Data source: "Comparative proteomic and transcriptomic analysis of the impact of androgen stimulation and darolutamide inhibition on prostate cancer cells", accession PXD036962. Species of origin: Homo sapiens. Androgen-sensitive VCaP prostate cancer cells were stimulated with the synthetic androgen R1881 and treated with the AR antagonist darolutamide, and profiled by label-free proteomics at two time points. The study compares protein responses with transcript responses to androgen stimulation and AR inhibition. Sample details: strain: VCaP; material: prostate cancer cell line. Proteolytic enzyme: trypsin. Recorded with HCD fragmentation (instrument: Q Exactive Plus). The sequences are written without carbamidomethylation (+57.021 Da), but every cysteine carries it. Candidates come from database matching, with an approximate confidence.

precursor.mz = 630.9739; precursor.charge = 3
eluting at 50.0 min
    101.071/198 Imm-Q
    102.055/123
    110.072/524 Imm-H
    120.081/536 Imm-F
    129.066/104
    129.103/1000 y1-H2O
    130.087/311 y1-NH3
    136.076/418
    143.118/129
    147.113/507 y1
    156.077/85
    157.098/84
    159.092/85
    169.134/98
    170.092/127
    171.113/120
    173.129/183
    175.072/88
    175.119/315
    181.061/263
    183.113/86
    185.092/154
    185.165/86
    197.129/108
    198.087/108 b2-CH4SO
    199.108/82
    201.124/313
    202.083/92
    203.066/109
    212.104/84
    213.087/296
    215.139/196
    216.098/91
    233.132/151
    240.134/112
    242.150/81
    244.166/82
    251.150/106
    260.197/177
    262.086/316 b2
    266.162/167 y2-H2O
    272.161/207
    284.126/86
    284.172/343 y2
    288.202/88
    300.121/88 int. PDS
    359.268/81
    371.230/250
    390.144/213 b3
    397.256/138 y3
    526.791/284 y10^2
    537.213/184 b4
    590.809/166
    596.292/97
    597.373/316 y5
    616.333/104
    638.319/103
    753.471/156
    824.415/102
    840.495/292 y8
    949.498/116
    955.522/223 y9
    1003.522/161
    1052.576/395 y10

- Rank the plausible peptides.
  NM[Oxidation]QFSNTPDSGVSLLHK
P(correct): 99%

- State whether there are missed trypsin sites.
  Zero.

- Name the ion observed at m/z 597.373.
  m/z 597.373, ion y5, the last 5 residues (SLLHK), charge 1+.

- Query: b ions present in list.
  b2, b3 and b4.